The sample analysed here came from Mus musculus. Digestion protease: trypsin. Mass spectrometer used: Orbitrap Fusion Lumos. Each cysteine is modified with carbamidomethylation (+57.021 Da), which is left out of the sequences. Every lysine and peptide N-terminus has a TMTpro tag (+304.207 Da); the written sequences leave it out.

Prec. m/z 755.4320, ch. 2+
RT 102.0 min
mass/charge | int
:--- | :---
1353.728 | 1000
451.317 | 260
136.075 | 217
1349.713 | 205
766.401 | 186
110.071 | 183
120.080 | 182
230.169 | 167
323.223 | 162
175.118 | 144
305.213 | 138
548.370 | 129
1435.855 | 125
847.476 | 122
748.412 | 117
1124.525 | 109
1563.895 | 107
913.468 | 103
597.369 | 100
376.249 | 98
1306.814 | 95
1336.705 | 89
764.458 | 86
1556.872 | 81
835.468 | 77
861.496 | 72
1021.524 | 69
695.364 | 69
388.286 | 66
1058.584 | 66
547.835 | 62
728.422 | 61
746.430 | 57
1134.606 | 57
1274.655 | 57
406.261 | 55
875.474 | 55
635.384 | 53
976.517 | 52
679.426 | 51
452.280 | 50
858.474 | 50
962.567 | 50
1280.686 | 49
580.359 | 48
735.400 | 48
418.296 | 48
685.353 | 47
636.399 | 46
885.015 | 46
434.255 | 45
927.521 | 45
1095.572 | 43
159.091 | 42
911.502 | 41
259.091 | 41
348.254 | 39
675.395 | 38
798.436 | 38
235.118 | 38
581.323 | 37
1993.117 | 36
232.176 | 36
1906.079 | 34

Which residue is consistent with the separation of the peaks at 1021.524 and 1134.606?
The spacing of 113.082 matches leucine or isoleucine (L/I), whose residue mass is 113.084.

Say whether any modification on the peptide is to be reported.
No.

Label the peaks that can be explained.
y1 +R	175.118
y5	635.384
y7 +AE	835.468
y9 +GE	1021.524
y10 +L	1134.606
b1 +A	376.249
b4 +LGE	675.395
b5 +A	746.430
b6 +E	875.474
b7 +T	976.517
b5-H2O	728.422
a1	348.254
a6	847.476
imm(F)	120.080
tag ion	305.213

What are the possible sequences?
ALGEAETVLFR
Confidence: 99%
Could also be: n/a
Apparently also in the isolation window: IFAQYLVPHNLETEER, 3+, precursor 755.07. Ions: b3 636.399, b4 764.458, b5 927.521, y9 1124.525